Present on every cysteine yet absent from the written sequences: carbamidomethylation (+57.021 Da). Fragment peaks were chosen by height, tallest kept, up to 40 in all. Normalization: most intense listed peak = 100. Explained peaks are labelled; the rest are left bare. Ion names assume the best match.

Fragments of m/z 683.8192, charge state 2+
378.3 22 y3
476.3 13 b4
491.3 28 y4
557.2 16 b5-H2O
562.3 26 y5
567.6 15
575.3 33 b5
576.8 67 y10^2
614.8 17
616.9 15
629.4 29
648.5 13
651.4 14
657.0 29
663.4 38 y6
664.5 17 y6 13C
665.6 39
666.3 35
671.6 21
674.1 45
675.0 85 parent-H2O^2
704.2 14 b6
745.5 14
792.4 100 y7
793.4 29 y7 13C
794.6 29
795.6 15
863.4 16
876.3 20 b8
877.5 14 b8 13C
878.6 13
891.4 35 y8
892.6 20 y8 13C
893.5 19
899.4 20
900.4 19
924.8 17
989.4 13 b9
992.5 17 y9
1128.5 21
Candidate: VDCTVETALCAK
Probability correct: 99%
Mods: only the fixed ones; Calculated monoisotopic mass: 1365.6268 Da; Explained intensity: 57%; Neutral mass: 1365.624 Da; Residues the ladder does not order: V1-D2, C10-K12

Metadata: Sample from Magallana gigas. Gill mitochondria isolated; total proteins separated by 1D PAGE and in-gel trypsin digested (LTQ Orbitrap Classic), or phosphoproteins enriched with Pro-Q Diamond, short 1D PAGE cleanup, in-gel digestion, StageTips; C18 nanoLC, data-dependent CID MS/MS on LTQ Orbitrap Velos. Conditions of this sample: material: gill mitochondria; extract: phosphoprotein-enriched mitochondrial proteins. Cleaved with trypsin. Fragments were measured at unit resolution, so match them within 0.5 m/z.